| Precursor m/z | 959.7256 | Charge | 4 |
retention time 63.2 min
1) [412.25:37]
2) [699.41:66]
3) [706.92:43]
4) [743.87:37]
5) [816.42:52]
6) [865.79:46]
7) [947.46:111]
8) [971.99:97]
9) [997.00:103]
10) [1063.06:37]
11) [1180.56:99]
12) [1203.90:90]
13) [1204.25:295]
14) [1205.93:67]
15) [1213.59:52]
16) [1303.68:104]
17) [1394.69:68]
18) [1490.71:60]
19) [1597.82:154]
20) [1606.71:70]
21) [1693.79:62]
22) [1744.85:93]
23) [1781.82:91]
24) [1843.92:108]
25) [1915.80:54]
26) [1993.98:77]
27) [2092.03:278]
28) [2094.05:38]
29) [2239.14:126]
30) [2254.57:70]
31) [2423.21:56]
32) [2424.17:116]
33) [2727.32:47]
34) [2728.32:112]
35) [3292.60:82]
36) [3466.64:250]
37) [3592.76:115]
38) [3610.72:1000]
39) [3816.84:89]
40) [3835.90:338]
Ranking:
- LIAASSRPNQASSEGQFVVLSSSQSEESDLGEGGKKR (90%)
PTMs: none
Share of listed intensity explained: 43%
Bonds covered: 9 of 36
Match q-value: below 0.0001
Protein match: DCC-interacting protein 13-alpha (APPL1, Q9UKG1)
Position in protein: 669-705
Stretches of unproven order: A3-R7, P8-A11, S12-E14, G15-Q16, L20-S21, S22-R37
Marked peaks: 699.41 b7, 947.46 y18++, 971.99 b19++, 997.00 y19++, 1063.06 b21-H2O++, 1203.90 y35+++, 1394.69 b14-H2O, 1597.82 b16, 1693.79 y16, 1744.85 b17, 1843.92 b18, 2092.03 y20, 2239.14 y21, 2424.17 y23, 2727.32 y26, 2728.32 y26 iso1, 3592.76 y35-NH3, 3835.90 precursor

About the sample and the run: The sample under study is from Homo sapiens. Experimental condition: material: esophageal biopsy. Peptides were generated by digestion with trypsin. Spectrometer: timsTOF Pro 2.